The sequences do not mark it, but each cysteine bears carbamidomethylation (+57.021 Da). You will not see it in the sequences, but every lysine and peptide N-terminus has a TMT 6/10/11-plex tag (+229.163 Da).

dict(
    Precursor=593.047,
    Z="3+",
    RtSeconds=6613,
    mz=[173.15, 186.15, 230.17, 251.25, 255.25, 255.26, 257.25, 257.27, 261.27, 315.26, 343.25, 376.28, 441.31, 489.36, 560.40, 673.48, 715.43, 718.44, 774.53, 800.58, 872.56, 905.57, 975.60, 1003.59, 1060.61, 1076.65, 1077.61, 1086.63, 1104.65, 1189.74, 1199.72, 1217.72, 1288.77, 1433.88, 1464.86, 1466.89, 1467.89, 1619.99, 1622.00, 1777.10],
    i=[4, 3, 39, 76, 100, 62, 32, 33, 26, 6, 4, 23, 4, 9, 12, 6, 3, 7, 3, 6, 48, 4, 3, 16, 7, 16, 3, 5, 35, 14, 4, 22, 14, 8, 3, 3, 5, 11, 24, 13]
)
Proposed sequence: IKGDMTLAIK [firm]
Formula: C72[13C]12H148N15[15N]3O20S; Share of listed intensity explained: 40%; Backbone bonds with an ion: 8 of 9; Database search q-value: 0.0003; Neutral mass: 1776.119 Da
Peak identities:
mz,ion
376.28,y1
489.36,y2
560.40,y3
673.48,y4
774.53,y5
905.57,y6
1077.61,y8
343.25,b1
872.56,b4
1003.59,b5
1104.65,b6
1217.72,b7
1288.77,b8
1086.63,b6-H2O
1199.72,b7-H2O
315.26,a1
975.60,a5
1076.65,a6
1189.74,a7
230.17,cleaved tag

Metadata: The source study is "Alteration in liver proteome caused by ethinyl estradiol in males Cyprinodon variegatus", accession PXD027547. Species: Cyprinodon variegatus. Sample details: run type: fraction series; material: liver; sex: male; TMT mix: 5 ethinyl estradiol 100 ng/L pools and 5 solvent control (DMSO) pools; time: 7 days exposure. For digestion, trypsin was used. MS used: LTQ Orbitrap Elite.